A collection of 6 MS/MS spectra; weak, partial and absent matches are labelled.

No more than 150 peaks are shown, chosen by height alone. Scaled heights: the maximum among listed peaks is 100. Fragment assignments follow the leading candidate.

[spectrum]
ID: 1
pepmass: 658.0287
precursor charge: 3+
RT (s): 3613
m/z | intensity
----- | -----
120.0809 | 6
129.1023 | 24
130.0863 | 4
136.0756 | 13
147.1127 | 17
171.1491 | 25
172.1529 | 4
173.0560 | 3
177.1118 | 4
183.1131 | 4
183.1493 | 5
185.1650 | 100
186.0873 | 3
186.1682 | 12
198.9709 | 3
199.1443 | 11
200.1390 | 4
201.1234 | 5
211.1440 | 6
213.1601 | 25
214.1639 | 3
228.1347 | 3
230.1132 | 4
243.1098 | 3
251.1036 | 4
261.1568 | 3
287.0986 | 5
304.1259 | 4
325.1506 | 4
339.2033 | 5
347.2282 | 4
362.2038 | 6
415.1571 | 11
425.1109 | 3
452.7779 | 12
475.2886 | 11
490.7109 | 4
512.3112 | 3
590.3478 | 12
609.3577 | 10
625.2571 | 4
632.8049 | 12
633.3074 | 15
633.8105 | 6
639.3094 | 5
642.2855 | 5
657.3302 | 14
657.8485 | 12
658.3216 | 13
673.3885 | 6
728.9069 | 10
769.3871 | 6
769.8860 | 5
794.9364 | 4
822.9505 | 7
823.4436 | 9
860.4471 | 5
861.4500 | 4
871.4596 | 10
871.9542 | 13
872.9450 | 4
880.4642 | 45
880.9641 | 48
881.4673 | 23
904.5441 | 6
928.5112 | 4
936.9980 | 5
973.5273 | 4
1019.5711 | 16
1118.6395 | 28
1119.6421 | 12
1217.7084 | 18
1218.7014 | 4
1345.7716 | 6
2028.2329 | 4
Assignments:
m/z 147.1127: y1 +K
m/z 347.2282: y3 +TV
m/z 475.2886: y4 +Q
m/z 904.5441: y8
m/z 452.7779: y8^2
m/z 1019.5711: y9 +D
m/z 1118.6395: y10 +V
m/z 1217.7084: y11 +V
m/z 609.3577: y11^2
m/z 1345.7716: y12 +Q
m/z 673.3885: y12^2
m/z 822.9505: y15^2 +GNQ
m/z 880.4642: y16^2 +N(+0.98)
m/z 936.9980: y17^2 +L
m/z 213.1601: b2 +VL
m/z 129.1023: y1-H2O
m/z 130.0863: y1-NH3
m/z 728.9069: y13-NH3^2
m/z 871.4596: y16-H2O^2
m/z 871.9542: y16-NH3^2
m/z 185.1650: a2
m/z 171.1491: int. VV-CO
m/z 173.0560: int. N(+0.98)G
m/z 183.1131: int. SL-H2O
m/z 199.1443: int. VV
m/z 200.1390: int. QV-CO
m/z 201.1234: int. SL
m/z 228.1347: int. QV
m/z 230.1132: int. QT
m/z 243.1098: int. NQ
m/z 287.0986: int. N(+0.98)GN
m/z 415.1571: int. N(+0.98)GNQ
m/z 172.1529: int. VV-CO isotope
m/z 186.1682: a2 isotope
m/z 214.1639: b2 isotope
m/z 880.9641: y16^2 isotope
m/z 881.4673: y16^2 2nd isotope
m/z 1119.6421: y10 isotope
m/z 1218.7014: y11 isotope
Proposed peptides:
1. VLN(+0.98)GNQQVVDTSLKQTVK (prob. 50%)
2. VLNGN(+0.98)QQVVDTSLKQTVK (prob. 35%)
3. VLNGNQ(+0.98)QVVDTSLKQTVK (prob. 10%)
Taxon: Homo sapiens

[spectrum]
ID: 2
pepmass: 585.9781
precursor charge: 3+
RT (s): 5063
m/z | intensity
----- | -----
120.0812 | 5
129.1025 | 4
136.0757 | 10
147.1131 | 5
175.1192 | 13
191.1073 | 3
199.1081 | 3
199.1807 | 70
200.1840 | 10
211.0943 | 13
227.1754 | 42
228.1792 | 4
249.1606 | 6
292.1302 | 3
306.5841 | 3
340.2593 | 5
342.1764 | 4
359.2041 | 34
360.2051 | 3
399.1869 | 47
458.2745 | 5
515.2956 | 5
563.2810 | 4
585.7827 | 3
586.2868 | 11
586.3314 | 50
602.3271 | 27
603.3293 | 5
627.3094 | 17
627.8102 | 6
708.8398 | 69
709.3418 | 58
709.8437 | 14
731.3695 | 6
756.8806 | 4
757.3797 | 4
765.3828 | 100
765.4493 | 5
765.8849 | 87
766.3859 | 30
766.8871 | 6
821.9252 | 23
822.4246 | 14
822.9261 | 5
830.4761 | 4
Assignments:
m/z 175.1192: y1 +R
m/z 359.2041: y3 +PS
m/z 458.2745: y4 +V
m/z 515.2956: y5 +G
m/z 602.3271: y6 +S
m/z 731.3695: y7 +E
m/z 227.1754: b2 +LL
m/z 342.1764: y3-NH3
m/z 199.1807: a2
m/z 136.0757: Imm-Y
m/z 200.1840: a2 isotope
m/z 228.1792: b2 isotope
m/z 360.2051: y3 isotope
m/z 603.3293: y6 isotope
Proposed peptides:
1. LLM(+15.99)YKASSLESGVPSR as its M+2 isotope (prob. 90%)
PTMs: oxidation on M3; Monoisotopic mass: 1752.9080 Da; Share of listed intensity explained: 28%; Bonds covered: 7 of 15; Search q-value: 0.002; Taxon: Homo sapiens

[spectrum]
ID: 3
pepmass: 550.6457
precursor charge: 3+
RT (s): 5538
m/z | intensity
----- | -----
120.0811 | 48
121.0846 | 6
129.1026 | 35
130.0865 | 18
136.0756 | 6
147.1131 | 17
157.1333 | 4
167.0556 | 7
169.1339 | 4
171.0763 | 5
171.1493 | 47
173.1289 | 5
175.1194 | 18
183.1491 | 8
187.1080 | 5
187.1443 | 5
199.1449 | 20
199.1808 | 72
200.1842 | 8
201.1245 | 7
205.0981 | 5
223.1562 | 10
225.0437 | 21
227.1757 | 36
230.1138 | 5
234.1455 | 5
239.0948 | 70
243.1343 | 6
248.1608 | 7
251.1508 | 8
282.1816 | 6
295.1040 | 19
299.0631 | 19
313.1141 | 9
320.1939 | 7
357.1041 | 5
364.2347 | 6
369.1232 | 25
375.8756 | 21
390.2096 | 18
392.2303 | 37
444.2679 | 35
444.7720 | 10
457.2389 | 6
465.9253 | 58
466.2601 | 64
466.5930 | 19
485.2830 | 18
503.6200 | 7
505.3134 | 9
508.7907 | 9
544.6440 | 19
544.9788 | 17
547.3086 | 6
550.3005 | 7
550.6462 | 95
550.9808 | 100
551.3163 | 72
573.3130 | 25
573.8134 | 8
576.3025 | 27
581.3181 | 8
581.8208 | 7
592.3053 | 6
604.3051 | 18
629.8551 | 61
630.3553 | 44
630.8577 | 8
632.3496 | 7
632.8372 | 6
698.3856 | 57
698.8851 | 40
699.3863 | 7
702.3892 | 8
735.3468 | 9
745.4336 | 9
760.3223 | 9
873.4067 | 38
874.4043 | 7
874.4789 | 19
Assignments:
m/z 147.1131: y1 +K
m/z 248.1608: y2 +T
m/z 444.2679: y7^2
m/z 508.7907: y8^2 +E
m/z 573.3130: y9^2 +E
m/z 629.8551: y10^2 +I
m/z 698.3856: y11^2 +H
m/z 465.9253: y11^3
m/z 503.6200: y12^3 +L
m/z 392.2303: b3 +(+27.99)-LLH
m/z 505.3134: b4 +I
m/z 581.3181: b9^2
m/z 129.1026: y1-H2O
m/z 130.0865: y1-NH3
m/z 227.1757: a2
m/z 364.2347: a3
m/z 544.6440: prec-H2O^3
m/z 550.6462: prec^3
m/z 444.7720: y7^2 isotope
m/z 466.2601: y11^3 isotope
m/z 466.5930: y11^3 2nd isotope
m/z 544.9788: prec-H2O^3 isotope
m/z 550.9808: prec^3 isotope
m/z 551.3163: prec^3 2nd isotope
m/z 573.8134: y9^2 isotope
m/z 581.8208: b9^2 isotope
m/z 630.3553: y10^2 isotope
m/z 630.8577: y10^2 2nd isotope
m/z 698.8851: y11^2 isotope
m/z 699.3863: y11^2 2nd isotope
Proposed peptides:
1. (+27.99)-LLHIEELRELQTK (prob. 85%)
2. another sequence or form (prob. 15%)
PTMs: formylation on the N-terminus; Monoisotopic mass: 1648.9148 Da; Precursor error: +0.3 ppm; Share of listed intensity explained: 56%; Bonds covered: 9 of 12; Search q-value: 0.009; Taxon: Homo sapiens

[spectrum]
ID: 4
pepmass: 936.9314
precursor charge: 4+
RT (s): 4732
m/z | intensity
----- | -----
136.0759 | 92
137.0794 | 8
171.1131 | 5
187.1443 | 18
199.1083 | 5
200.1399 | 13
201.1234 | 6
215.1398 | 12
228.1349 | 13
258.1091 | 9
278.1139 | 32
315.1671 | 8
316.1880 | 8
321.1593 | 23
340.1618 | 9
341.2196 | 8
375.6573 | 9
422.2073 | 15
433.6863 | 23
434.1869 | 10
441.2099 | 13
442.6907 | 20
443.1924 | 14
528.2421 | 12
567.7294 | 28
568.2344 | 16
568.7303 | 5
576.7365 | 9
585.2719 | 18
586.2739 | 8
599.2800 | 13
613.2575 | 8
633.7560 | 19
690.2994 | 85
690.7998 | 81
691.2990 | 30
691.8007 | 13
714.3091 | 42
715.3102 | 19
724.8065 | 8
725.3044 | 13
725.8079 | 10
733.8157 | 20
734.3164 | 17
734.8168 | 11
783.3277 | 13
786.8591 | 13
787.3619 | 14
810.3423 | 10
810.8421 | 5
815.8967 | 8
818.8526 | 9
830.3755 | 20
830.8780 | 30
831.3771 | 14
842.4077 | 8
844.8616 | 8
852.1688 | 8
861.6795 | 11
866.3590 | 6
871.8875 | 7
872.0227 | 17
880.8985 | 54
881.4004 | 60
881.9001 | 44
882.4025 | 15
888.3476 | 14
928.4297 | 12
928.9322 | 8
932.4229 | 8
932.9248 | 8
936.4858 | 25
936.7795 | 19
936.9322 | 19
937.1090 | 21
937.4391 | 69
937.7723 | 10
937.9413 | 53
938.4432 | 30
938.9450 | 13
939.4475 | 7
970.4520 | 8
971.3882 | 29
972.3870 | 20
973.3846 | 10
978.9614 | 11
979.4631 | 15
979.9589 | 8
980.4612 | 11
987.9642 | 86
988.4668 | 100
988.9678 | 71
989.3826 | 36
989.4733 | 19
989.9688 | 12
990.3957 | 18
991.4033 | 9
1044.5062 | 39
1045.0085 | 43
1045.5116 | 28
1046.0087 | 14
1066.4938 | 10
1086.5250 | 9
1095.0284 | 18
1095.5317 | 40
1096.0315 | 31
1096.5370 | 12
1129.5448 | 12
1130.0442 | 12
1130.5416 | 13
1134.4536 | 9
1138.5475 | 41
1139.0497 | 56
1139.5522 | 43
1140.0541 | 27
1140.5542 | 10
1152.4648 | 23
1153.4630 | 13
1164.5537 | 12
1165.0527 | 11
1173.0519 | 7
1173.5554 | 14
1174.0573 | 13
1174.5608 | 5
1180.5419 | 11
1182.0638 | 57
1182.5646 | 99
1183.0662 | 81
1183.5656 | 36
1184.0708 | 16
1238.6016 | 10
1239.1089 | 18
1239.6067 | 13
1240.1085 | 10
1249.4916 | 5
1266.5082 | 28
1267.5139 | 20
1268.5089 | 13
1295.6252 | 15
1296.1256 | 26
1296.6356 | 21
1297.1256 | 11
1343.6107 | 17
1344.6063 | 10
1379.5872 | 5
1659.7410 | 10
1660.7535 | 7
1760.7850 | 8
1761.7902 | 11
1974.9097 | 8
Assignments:
m/z 321.1593: y2 +C(+71.04)K
m/z 422.2073: y3 +T
m/z 585.2719: y4 +Y
m/z 842.4077: y6 +KE
m/z 979.4631: y7 +H
m/z 1066.4938: y8 +S
m/z 1180.5419: y9 +N
m/z 1343.6107: y10 +Y
m/z 786.8591: y12^2 +TQ
m/z 1659.7410: y13 +S
m/z 830.3755: y13^2
m/z 1760.7850: y14 +T
m/z 880.8985: y14^2
m/z 1974.9097: y16 +TL
m/z 987.9642: y16^2
m/z 1044.5062: y17^2 +L
m/z 1095.0284: y18^2 +T
m/z 1138.5475: y19^2 +S
m/z 1182.0638: y20^2 +S
m/z 1238.6016: y21^2 +L
m/z 1295.6252: y22^2 +N
m/z 199.1083: b2 +TP
m/z 441.2099: b4 +QN
m/z 528.2421: b5 +S
m/z 599.2800: b6 +A
m/z 714.3091: b7 +D
m/z 888.3476: b8 +C(+71.04)
m/z 1152.4648: b10 +TY
m/z 1266.5082: b11 +N
m/z 1379.5872: b12 +L
m/z 871.8875: y14-H2O^2
m/z 928.4297: y15-H2O^2
m/z 978.9614: y16-H2O^2
m/z 1086.5250: y18-NH3^2
m/z 1129.5448: y19-H2O^2
m/z 1173.0519: y20-H2O^2
m/z 1173.5554: y20-NH3^2
m/z 971.3882: b9-H2O
m/z 1134.4536: b10-H2O
m/z 1249.4916: b11-NH3
m/z 171.1131: a2
m/z 187.1443: int. TL-CO
m/z 200.1399: int. NL-CO
m/z 201.1234: int. LS
m/z 215.1398: int. TL
m/z 228.1349: int. NL
m/z 278.1139: int. YN
m/z 315.1671: int. NLS
m/z 316.1880: int. TLT
m/z 340.1618: int. PQN
m/z 613.2575: int. PQNSAD
m/z 136.0759: Imm-Y
m/z 137.0794: Imm-Y isotope
m/z 586.2739: y4 isotope
m/z 715.3102: b7 isotope
m/z 787.3619: y12^2 isotope
m/z 830.8780: y13^2 isotope
m/z 831.3771: y13^2 2nd isotope
m/z 881.4004: y14^2 isotope
m/z 881.9001: y14^2 2nd isotope
m/z 882.4025: y14^2 3rd isotope
m/z 928.9322: y15-H2O^2 isotope
m/z 972.3870: b9-H2O isotope
m/z 973.3846: b9-H2O 2nd isotope
m/z 980.4612: y7 isotope
m/z 988.4668: y16^2 isotope
m/z 988.9678: y16^2 2nd isotope
m/z 989.4733: y16^2 3rd isotope
m/z 1045.0085: y17^2 isotope
m/z 1045.5116: y17^2 2nd isotope
m/z 1046.0087: y17^2 3rd isotope
m/z 1095.5317: y18^2 isotope
m/z 1096.0315: y18^2 2nd isotope
m/z 1096.5370: y18^2 3rd isotope
m/z 1130.0442: y19-H2O^2 isotope
m/z 1130.5416: y19-H2O^2 2nd isotope
m/z 1139.0497: y19^2 isotope
m/z 1139.5522: y19^2 2nd isotope
m/z 1140.0541: y19^2 3rd isotope
m/z 1153.4630: b10 isotope
m/z 1174.0573: y20-NH3^2 isotope
m/z 1174.5608: y20-NH3^2 2nd isotope
m/z 1182.5646: y20^2 isotope
m/z 1183.0662: y20^2 2nd isotope
m/z 1183.5656: y20^2 3rd isotope
m/z 1239.1089: y21^2 isotope
m/z 1239.6067: y21^2 2nd isotope
m/z 1240.1085: y21^2 3rd isotope
m/z 1267.5139: b11 isotope
m/z 1268.5089: b11 2nd isotope
m/z 1296.1256: y22^2 isotope
m/z 1296.6356: y22^2 2nd isotope
m/z 1344.6063: y10 isotope
m/z 1660.7535: y13 isotope
m/z 1761.7902: y14 isotope
Proposed peptides:
1. TPQNSADC(+71.04)TYNLSSTLTLTSTQYNSHKEYTC(+71.04)K as its M+3 isotope (prob. 98%)
PTMs: propionamide on C8 and propionamide on C31; Monoisotopic mass: 3740.6934 Da; Share of listed intensity explained: 69%; Bonds covered: 24 of 31; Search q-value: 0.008

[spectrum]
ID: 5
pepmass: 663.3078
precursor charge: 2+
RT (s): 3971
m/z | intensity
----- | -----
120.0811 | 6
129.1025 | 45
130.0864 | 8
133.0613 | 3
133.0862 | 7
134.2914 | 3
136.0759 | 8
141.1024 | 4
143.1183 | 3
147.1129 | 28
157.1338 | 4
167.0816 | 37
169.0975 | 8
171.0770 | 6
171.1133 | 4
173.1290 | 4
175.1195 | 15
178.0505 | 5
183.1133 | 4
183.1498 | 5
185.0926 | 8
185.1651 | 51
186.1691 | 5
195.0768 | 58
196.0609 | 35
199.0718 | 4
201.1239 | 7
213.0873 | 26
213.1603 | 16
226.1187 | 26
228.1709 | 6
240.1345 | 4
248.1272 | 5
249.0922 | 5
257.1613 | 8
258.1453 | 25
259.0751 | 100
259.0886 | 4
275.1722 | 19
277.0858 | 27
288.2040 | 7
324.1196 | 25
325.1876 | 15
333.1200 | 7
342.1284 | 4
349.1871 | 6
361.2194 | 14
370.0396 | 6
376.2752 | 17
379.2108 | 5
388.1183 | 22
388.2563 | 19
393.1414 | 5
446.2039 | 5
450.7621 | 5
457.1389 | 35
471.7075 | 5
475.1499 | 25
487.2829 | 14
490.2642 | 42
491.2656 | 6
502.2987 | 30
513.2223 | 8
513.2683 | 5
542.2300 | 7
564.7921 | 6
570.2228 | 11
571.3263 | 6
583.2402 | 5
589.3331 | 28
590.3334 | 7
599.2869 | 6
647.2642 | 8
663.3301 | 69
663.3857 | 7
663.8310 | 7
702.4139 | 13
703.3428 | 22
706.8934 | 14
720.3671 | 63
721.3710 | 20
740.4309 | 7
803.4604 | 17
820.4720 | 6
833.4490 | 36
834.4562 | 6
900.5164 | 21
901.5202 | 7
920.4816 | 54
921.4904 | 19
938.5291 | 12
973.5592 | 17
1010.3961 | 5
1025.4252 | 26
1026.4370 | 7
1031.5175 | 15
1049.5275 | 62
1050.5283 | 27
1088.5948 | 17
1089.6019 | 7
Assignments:
m/z 147.1129: y1 +K
m/z 275.1722: y2 +Q
m/z 388.2563: y3 +L
m/z 502.2987: y4 +N
m/z 720.3671: y5 +W(+31.99)
m/z 833.4490: y6 +I
m/z 920.4816: y7 +S
m/z 1049.5275: y8 +E
m/z 277.0858: b2 +EM(+15.99)
m/z 129.1025: y1-H2O
m/z 130.0864: y1-NH3
m/z 257.1613: y2-H2O
m/z 258.1453: y2-NH3
m/z 703.3428: y5-NH3
m/z 1031.5175: y8-H2O
m/z 213.0873: b2-CH4SO
m/z 259.0751: b2-H2O
m/z 342.1284: b3-CH4SO
m/z 388.1183: b3-H2O
m/z 475.1499: b4-H2O
m/z 249.0922: a2
m/z 446.2039: int. IW(+31.99)N
m/z 721.3710: y5 isotope
m/z 834.4562: y6 isotope
m/z 921.4904: y7 isotope
m/z 1050.5283: y8 isotope
Proposed peptides:
1. EM(+15.99)ESIW(+31.99)NLQK (prob. 90%)
PTMs: oxidation on M2 and dioxidation on W6; Monoisotopic mass: 1324.5969 Da; Precursor error: +3.1 ppm; Share of listed intensity explained: 44%; Bonds covered: 8 of 9; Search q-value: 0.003; Taxon: Homo sapiens

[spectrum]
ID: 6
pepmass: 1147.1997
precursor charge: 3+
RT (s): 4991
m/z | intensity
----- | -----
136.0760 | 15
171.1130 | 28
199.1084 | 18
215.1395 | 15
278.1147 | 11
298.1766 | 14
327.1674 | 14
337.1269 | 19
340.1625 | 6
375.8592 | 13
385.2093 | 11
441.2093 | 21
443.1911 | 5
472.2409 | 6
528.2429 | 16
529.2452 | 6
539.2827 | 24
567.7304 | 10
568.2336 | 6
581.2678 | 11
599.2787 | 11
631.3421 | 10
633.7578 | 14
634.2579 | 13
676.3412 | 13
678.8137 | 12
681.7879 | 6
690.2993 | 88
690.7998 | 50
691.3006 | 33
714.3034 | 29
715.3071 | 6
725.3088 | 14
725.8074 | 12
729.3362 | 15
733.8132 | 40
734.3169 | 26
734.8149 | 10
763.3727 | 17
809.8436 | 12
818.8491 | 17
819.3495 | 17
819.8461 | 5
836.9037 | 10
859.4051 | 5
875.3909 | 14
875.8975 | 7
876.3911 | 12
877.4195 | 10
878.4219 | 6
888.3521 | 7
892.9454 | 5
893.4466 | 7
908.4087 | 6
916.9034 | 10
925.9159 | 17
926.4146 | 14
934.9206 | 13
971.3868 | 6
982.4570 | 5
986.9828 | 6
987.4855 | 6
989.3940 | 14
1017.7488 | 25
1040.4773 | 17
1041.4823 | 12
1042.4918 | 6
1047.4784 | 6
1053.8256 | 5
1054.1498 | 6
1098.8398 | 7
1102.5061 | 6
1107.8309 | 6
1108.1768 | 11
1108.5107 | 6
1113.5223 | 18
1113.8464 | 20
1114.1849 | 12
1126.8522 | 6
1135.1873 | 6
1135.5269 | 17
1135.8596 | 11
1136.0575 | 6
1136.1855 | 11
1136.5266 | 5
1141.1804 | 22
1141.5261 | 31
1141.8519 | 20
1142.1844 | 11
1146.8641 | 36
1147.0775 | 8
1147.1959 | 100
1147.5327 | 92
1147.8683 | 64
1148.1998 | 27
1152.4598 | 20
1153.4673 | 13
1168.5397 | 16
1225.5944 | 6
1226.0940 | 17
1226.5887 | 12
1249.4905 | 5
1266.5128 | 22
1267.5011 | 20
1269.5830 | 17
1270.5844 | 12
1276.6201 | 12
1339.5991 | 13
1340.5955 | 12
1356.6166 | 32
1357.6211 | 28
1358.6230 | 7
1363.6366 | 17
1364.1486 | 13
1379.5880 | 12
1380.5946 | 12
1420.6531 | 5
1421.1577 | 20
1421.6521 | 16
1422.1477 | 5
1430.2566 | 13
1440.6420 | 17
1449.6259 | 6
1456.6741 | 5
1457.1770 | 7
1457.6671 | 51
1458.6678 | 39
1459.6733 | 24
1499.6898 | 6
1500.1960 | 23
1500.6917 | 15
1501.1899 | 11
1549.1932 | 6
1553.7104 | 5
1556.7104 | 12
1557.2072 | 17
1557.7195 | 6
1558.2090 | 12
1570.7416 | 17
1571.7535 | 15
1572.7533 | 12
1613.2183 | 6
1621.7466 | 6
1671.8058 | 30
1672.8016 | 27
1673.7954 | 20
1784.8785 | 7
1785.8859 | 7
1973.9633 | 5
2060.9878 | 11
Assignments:
m/z 836.9037: y14^2
m/z 893.4466: y15^2 +L
m/z 1973.9633: y17 +ST
m/z 2060.9878: y18 +S
m/z 1226.0940: y21^2 +YNL
m/z 1276.6201: y22^2 +T
m/z 1363.6366: y23^2 +C(+71.04)
m/z 1421.1577: y24^2 +D
m/z 1456.6741: y25^2 +A
m/z 1500.1960: y26^2 +S
m/z 199.1084: b2 +TP
m/z 327.1674: b3 +Q
m/z 441.2093: b4 +N
m/z 528.2429: b5 +S
m/z 599.2787: b6 +A
m/z 714.3034: b7 +D
m/z 888.3521: b8 +C(+71.04)
m/z 989.3940: b9 +T
m/z 1152.4598: b10 +Y
m/z 1266.5128: b11 +N
m/z 1379.5880: b12 +L
m/z 1339.5991: y11-H2O
m/z 1440.6420: y12-H2O
m/z 1553.7104: y13-H2O
m/z 1136.0575: y20-NH3^2
m/z 581.2678: b6-H2O
m/z 971.3868: b9-H2O
m/z 1249.4905: b11-NH3
m/z 1449.6259: b13-NH3
m/z 1570.7416: b28-NH3^2
m/z 171.1130: a2
m/z 1141.1804: prec-H2O^3
m/z 1147.1959: prec^3
m/z 340.1625: int. PQN
m/z 136.0760: Imm-Y
m/z 529.2452: b5 isotope
m/z 715.3071: b7 isotope
m/z 1147.5327: prec^3 isotope
m/z 1147.8683: prec^3 2nd isotope
m/z 1148.1998: prec^3 3rd isotope
m/z 1153.4673: b10 isotope
m/z 1226.5887: y21^2 isotope
m/z 1340.5955: y11-H2O isotope
m/z 1364.1486: y23^2 isotope
m/z 1380.5946: b12 isotope
m/z 1421.6521: y24^2 isotope
m/z 1422.1477: y24^2 2nd isotope
m/z 1457.1770: y25^2 isotope
m/z 1500.6917: y26^2 isotope
m/z 1501.1899: y26^2 2nd isotope
Proposed peptides:
1. TPQNSADC(+71.04)TYNLSSTLTLTSTQYNSHKEYT (prob. 65%)
2. PTQNSADC(+71.04)TYNLSSTLTLTSTQYNSHKEYT (prob. 25%)

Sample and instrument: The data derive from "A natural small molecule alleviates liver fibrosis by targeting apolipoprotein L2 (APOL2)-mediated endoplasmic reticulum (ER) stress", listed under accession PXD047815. Sample origin: Homo sapiens. Recorded for this sample: strain: LX-2; material: cell lysate; treatment: TGF-β1. The sample was digested using trypsin. Instrument and fragmentation method: Q Exactive, HCD.